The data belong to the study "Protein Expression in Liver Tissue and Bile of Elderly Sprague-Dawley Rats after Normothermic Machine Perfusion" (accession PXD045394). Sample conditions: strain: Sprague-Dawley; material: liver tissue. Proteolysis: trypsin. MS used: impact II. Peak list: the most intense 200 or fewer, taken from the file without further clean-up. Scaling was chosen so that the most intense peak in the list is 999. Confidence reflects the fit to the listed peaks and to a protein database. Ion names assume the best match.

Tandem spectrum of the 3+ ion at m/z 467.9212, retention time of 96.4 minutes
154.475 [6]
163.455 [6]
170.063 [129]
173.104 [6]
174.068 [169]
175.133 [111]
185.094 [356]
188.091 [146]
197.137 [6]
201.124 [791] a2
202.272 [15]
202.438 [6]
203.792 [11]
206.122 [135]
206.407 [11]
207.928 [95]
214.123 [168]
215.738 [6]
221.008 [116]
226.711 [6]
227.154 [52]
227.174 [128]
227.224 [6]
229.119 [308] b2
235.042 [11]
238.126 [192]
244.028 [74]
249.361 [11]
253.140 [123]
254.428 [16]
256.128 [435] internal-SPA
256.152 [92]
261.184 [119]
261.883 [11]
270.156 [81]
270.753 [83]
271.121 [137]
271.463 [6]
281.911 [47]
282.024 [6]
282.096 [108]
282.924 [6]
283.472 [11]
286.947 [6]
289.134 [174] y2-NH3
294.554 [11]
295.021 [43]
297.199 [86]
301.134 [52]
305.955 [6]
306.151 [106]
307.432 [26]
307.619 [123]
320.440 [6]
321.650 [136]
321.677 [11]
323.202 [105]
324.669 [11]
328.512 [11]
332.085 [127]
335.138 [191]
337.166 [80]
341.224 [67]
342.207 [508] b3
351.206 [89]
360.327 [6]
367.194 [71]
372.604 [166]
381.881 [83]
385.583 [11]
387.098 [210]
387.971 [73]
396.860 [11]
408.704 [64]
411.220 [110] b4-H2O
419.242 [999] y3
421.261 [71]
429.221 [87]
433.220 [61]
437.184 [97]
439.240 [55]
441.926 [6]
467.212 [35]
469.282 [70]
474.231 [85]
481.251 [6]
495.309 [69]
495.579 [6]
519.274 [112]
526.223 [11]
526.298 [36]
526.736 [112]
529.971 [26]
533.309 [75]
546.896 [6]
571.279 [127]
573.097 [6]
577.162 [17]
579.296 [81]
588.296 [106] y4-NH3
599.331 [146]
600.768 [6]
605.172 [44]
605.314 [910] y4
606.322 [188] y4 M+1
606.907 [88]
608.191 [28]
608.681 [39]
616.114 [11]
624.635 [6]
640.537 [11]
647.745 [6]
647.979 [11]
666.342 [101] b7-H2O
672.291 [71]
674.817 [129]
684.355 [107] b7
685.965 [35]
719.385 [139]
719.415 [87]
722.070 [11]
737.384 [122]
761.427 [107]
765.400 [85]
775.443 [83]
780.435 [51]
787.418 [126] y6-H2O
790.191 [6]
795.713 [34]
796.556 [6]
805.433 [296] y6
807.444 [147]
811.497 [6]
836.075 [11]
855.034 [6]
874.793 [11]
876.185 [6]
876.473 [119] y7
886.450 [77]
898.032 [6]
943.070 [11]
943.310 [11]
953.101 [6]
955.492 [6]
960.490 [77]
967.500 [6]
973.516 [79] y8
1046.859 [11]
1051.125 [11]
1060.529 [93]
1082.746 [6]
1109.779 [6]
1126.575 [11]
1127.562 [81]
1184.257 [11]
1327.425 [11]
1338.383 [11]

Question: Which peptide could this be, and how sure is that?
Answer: DLLSPASIWLMR - 99%

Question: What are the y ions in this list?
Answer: y3, y4, y6, y7 and y8.